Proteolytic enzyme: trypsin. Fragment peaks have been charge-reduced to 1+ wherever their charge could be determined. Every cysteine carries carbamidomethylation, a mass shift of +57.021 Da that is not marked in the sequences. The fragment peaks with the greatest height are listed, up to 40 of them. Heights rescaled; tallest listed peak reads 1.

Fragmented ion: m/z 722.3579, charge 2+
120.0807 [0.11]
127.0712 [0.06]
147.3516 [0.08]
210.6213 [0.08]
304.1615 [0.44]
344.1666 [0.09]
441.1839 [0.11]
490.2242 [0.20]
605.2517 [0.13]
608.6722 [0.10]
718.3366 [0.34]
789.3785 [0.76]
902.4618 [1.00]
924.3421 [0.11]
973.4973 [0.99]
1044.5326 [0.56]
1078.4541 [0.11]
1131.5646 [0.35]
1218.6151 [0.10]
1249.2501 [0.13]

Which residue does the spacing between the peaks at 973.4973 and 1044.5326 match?
gap=71.0353; residue=alanine (A); residue mass=71.0371

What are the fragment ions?
304.16 [y(2)] | 490.22 [y(4)] | 605.25 [y(5)] | 718.34 [y(6)] | 789.38 [y(7)] | 902.46 [y(8)] | 973.50 [y(9)] | 1044.53 [y(10)] | 1131.56 [y(11)]

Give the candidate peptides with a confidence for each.
AGPSSAALALDADER
Probability: 0.99

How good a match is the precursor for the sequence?
By calculation the m/z is 722.3573, which means an error of +0.8 ppm.

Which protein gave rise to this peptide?
Uncharacterized protein LOC113494867 (LOC113494867, A0A7E5VLV0, Trichoplusia ni), residues 242 to 256.